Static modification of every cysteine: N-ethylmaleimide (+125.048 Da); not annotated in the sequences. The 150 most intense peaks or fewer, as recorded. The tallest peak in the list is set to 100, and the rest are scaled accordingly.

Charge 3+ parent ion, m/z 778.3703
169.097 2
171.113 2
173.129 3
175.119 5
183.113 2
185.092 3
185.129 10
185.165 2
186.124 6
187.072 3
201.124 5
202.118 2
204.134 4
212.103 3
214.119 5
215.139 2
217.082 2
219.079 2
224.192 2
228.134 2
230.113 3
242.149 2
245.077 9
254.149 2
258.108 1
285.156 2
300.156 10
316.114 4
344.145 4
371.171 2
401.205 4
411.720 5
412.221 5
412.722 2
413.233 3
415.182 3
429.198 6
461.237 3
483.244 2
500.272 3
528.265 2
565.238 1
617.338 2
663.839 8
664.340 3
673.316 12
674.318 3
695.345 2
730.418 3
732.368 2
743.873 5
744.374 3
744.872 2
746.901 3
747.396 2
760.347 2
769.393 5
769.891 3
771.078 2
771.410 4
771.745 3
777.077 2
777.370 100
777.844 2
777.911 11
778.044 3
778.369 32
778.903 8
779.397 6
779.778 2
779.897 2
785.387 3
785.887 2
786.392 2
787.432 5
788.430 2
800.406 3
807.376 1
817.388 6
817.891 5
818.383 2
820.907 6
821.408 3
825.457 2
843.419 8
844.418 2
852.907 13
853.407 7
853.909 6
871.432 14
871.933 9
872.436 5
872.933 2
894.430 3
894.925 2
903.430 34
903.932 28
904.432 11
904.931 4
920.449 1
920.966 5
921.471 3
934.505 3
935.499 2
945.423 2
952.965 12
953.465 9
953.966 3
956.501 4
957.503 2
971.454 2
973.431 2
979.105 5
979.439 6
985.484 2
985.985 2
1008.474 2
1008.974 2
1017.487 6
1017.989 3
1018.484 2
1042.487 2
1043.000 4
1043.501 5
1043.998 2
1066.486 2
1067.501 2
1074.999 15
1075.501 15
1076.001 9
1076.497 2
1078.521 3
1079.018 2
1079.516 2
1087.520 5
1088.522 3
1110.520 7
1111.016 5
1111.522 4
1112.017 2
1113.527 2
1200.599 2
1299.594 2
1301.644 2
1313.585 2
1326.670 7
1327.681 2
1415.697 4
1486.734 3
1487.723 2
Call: LADEVTAM[+15.9949]ANTLCELRQEGK
How sure: fairly confident
Other contenders: none
Modifications: oxidation on M8
Calculated mass: 2332.1039 Da
Precursor error: -6.3 ppm
Intensity explained: 55%
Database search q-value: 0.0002
Protein: Vinculin (Vinc, O46037)
Residues: 323-342
Measured neutral mass: 2332.089 Da
Stretches of unproven order: C13-E14, Q17-E18, G19-K20
Interpreted peaks: internal VT-CO at 173.129, internal VT-H2O at 183.113, b2+ at 185.129, y2-H2O+ at 186.124, internal AD at 187.072, internal VT at 201.124, y2+ at 204.134, internal TL at 215.139, internal DE-CO at 217.082, internal AM[+15.9949] at 219.079, internal QE-CO at 230.113, internal DE at 245.077, internal QE at 258.108, b3+ at 300.156, internal ADE at 316.114, internal DEV at 344.145, a4+ at 401.205, internal ADEV at 415.182, b4+ at 429.198, y4+ at 461.237, a5+ at 500.272, b5+ at 528.265, y5+ at 617.338, y6+ at 730.418, y12++ at 743.873, y12++ 13C at 744.374, y12++ 13C2 at 744.872, y13-CH4SO++ at 785.387, y13-CH4SO++ 13C at 785.887, y13-CH4SO++ 13C2 at 786.392, y13++ at 817.388, y13++ 13C at 817.891, y14-CH4SO++ at 820.907, y14-CH4SO++ 13C at 821.408, y14++ at 852.907, y14++ 13C at 853.407, y14++ 13C2 at 853.909, y15-CH4SO++ at 871.432, y15-CH4SO++ 13C at 871.933, y15-CH4SO++ 13C2 at 872.436, y15-CH4SO++ 13C3 at 872.933, y15-H2O++ at 894.430, y15-H2O++ 13C at 894.925, y15++ at 903.430, y15++ 13C at 903.932, y15++ 13C2 at 904.432, y15++ 13C3 at 904.931, y16-CH4SO++ at 920.966, y16-CH4SO++ 13C at 921.471, y16++ at 952.965, y16++ 13C at 953.465, y16++ 13C2 at 953.966, y17-CH4SO++ at 985.484, y17-CH4SO++ 13C at 985.985, y17-H2O++ at 1008.474, y17-H2O++ 13C at 1008.974, y17++ at 1017.487, y17++ 13C at 1017.989, y17++ 13C2 at 1018.484, y18-CH4SO++ at 1043.000, y18-CH4SO++ 13C at 1043.501, y18-CH4SO++ 13C2 at 1043.998, y18-NH3++ at 1066.486, y18++ at 1074.999, y18++ 13C at 1075.501, y18++ 13C2 at 1076.001, y18++ 13C3 at 1076.497, y19-CH4SO++ at 1078.521, y19-CH4SO++ 13C at 1079.018, y19-CH4SO++ 13C2 at 1079.516, y8+ at 1087.520, y8+ 13C at 1088.522, y19++ at 1110.520, y19++ 13C at 1111.016, y19++ 13C2 at 1111.522, y19++ 13C3 at 1112.017, y9+ at 1200.599, y10+ at 1301.644, y11+ at 1415.697, y12+ at 1486.734

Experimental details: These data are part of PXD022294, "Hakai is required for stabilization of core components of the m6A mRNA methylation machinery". Species: Drosophila melanogaster. Digestion was done with trypsin. Instrument: Q Exactive Plus, HCD.